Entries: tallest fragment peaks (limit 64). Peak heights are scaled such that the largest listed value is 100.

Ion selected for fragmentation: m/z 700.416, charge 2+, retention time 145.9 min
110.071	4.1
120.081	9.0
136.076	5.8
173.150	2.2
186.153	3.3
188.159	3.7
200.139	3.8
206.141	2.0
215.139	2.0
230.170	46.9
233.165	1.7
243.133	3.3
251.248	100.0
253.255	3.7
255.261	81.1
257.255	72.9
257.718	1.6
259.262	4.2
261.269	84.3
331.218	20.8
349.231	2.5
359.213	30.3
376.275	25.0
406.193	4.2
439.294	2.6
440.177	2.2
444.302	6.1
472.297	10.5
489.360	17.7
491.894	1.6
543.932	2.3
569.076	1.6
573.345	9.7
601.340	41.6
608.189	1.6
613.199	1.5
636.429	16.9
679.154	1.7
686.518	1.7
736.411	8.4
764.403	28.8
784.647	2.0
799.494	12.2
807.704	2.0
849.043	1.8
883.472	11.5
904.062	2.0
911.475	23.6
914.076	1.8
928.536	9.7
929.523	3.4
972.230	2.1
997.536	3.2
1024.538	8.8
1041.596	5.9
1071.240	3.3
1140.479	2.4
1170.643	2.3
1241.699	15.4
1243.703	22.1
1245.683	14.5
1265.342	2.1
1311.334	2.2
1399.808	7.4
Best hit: [TMT6plex]-EIEYFIK[TMT6plex]
Confidence: 75%
Lower-ranked matches: [TMT6plex]-ELEYFLK[TMT6plex] (prob. 25%)
The sequence fits with Ile and with Leu.
Labelled peaks (first sequence): 120.081 -> imm. F, 136.076 -> imm. Y, 230.170 -> tag ion, 331.218 -> a1, 359.213 -> b1, 376.275 -> y1, 444.302 -> a2, 472.297 -> b2, 489.360 -> y2, 573.345 -> a3, 601.340 -> b3, 636.429 -> y3, 736.411 -> a4, 764.403 -> b4, 799.494 -> y4, 883.472 -> a5, 911.475 -> b5, 928.536 -> y5

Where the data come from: Biological source: Mytilus galloprovincialis. Sample details: run type: fraction series; material: gills; mixed conditions: control, solvent control (acetone) and TDCPP 10 µg/L at 7 and 28 days; extract: high pH reversed-phase peptide fraction; fraction: fraction 4. Protease used: trypsin. Data were collected on LTQ Orbitrap Elite.